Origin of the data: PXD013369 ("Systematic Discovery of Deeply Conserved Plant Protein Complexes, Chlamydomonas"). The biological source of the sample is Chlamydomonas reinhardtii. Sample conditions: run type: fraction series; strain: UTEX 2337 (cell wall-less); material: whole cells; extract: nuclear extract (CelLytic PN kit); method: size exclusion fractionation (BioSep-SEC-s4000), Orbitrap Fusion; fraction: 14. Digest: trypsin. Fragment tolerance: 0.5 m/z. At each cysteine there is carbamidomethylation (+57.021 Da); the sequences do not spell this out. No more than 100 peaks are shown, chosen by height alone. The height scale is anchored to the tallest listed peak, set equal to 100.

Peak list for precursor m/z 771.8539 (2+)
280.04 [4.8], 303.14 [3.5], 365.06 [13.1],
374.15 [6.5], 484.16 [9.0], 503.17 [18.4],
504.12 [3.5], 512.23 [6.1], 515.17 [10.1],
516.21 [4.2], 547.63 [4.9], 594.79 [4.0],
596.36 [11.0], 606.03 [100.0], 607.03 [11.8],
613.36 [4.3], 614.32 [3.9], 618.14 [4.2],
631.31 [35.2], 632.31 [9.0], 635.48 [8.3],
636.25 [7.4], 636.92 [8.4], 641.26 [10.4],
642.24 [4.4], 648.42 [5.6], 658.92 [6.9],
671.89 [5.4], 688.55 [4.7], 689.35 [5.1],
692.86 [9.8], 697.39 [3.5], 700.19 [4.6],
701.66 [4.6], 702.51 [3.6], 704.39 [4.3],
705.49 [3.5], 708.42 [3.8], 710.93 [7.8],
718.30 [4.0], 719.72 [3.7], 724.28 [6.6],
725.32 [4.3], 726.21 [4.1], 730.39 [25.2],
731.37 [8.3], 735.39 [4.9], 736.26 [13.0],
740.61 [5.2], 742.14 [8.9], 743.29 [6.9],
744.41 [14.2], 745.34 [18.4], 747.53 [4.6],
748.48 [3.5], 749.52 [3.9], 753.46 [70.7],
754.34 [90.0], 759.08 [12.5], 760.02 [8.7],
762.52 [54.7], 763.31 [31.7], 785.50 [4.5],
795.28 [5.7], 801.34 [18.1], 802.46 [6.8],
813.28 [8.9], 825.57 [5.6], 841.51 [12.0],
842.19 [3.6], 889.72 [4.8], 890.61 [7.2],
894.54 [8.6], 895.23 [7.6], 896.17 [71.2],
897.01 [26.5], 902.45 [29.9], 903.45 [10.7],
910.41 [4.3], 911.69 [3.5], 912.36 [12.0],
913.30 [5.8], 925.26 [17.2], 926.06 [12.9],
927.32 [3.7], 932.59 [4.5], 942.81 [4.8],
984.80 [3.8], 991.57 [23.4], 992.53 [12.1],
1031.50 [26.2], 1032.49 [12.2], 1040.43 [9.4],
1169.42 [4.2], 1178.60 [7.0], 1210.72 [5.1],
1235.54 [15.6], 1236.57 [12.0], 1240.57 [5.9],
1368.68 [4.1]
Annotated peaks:
precursor-H2O++ 762.52
y5+ 631.31
y8+ 902.45
y9+ 1031.50
y6+ 730.39
y4+ 503.17
y7+ 801.34
y11+ 1235.54
b3+ 365.06
y9+ isotope 1032.49
b8+ 912.36
y11+ isotope 1236.57
y8+ isotope 903.45
b5+ 641.26
b9+ 1040.43
y5+ isotope 632.31
a4+ 484.16
b7+ 813.28
b6+ 742.14
y6+ isotope 731.37
y10+ 1178.60
y7+ isotope 802.46
b6-H2O+ 724.28
y3+ 374.15
b4+ 512.23
b11+ 1240.57
b8+ isotope 913.30
b7-H2O+ 795.28
a2+ 280.04
b5+ isotope 642.24
b10+ 1169.42
b12+ 1368.68
y4+ isotope 504.12
y2+ 303.14
Call: CFGFETAVQEAQR
Match confidence: secure
Theoretical neutral mass: 1541.6933 Da
Error: -0.0 ppm
Share of listed intensity explained: 34%
Cleavages seen: 11 of 12
From protein: Phosphofructokinase domain-containing protein (CHLRE_06g262900v5, A8HX70)
Residues: 314-326
Taxon: Chlamydomonas reinhardtii